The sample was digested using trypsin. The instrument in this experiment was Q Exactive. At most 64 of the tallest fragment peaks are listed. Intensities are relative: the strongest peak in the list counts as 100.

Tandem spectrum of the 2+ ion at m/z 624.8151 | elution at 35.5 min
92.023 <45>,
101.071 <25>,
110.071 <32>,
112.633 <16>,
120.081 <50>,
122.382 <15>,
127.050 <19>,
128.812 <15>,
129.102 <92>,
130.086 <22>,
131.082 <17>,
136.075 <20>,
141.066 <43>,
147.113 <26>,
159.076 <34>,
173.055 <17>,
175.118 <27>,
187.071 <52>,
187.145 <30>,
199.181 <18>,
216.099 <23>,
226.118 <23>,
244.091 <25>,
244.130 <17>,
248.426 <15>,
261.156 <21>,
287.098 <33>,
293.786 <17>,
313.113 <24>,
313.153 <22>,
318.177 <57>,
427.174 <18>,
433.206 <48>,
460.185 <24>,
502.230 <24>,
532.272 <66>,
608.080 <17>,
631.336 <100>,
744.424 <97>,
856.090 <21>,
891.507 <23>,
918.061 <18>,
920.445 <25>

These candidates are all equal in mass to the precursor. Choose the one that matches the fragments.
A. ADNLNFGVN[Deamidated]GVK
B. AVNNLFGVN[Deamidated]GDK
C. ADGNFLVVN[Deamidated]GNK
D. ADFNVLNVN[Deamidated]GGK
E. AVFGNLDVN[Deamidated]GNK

Chosen: C (ADGNFLVVN[Deamidated]GNK). b and y ions matched to peaks: 2 for A, 1 for B, 9 for C, 3 for D and 5 for E.

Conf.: 99%
Annotated peaks:
120.08 immonium F
129.10 y1-H2O
130.09 y1-NH3
147.11 y1
159.08 a2
173.06 int(DG)
187.07 b2
216.10 a3
244.09 b3
244.13 y2-NH3
261.16 y2
287.10 int(DGN)
318.18 y3
433.21 y4
532.27 y5
631.34 y6
744.42 y7